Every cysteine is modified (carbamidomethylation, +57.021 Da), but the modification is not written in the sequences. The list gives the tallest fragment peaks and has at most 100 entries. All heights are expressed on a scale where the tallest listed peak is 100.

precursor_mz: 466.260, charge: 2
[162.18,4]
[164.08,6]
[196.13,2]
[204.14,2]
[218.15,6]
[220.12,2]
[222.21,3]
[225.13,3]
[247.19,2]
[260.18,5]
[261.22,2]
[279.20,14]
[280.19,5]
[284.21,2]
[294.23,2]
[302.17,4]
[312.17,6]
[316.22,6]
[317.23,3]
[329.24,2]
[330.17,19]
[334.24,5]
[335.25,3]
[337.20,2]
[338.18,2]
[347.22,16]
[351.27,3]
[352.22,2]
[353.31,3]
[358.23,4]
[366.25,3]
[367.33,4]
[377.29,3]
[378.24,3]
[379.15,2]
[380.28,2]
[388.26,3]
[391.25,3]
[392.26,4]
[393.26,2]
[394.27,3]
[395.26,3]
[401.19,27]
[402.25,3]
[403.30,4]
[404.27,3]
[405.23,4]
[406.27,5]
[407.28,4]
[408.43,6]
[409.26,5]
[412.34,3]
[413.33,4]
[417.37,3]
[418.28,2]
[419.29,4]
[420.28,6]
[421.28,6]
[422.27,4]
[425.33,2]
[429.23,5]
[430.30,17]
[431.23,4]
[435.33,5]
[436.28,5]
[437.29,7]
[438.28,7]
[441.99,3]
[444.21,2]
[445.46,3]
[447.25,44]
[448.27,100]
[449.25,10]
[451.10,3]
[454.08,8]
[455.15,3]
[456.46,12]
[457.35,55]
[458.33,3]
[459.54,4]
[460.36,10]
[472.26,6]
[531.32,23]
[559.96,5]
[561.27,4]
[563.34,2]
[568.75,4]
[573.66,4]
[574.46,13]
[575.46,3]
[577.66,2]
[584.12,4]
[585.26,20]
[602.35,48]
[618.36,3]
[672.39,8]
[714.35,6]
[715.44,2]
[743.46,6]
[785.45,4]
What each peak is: y2 +AK 218.15 | y3 +E 347.22 | y4 +L 460.36 | y5 +A 531.32 | y6 +A 602.35 | b3 +[+27.9949]-STI 330.17 | b4 +A 401.19 | b5 +A 472.26 | b6 +L 585.26 | b7 +E 714.35 | b8 +A 785.45 | b3-H2O 312.17 | a3 302.17 | parent-H2O²⁺ 457.35 | b4 isotope 402.25
Ranking:
* [+27.9949]-STIAALEAK - 85%
Modified residues: formylation on the N-terminus | Calculated mass: 930.5022 Da | Explained intensity: 34% | Bonds covered: 6 of 8 | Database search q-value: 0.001 | From protein: Myosin-11 (MYH11, P35749) | Position in protein: 1814-1822 | Residues the ladder does not order: S1-I3

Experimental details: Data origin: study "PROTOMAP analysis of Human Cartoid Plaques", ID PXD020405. Sampled organism(s): Homo sapiens. 100 µg protein extract separated on 10% SDS-PAGE; each lane cut into 22 bands, in-gel trypsin digestion; label-free LC-MS/MS on LTQ or LTQ Orbitrap Velos. The sample: material: carotid atherosclerotic plaque tissue; clinical group: carotid atherosclerosis; method: SDS-PAGE in-gel tryptic digest, label-free LC-MS/MS; fraction: gel band 1. The digest was prepared with trypsin. Fragmentation type: CID. Fragment tolerance: 0.5 m/z.